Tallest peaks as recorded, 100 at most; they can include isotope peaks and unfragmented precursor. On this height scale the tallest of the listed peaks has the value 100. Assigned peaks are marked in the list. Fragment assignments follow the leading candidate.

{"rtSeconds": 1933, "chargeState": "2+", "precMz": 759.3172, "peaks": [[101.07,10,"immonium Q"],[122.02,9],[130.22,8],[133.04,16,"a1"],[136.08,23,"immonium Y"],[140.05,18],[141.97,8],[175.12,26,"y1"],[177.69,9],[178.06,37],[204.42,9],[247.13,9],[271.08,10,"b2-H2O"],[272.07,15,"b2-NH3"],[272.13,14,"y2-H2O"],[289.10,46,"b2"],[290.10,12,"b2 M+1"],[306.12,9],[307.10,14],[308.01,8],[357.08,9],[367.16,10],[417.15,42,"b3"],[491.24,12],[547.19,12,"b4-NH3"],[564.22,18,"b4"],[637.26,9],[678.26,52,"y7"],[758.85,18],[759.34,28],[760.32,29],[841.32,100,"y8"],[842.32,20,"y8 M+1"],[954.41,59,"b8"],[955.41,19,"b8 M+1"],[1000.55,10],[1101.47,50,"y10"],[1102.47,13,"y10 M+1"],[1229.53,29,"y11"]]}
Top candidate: C(cam)QQFIYGGC(cam)GGN(deam)R
Conf.: 35%
Could also be: other, probability 65%
Neutral mass: 1516.620 Da

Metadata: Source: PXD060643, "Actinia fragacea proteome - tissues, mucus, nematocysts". The sample is from Actinia fragacea. Digested with trypsin. The experiment used Q Exactive HF as its mass spectrometer.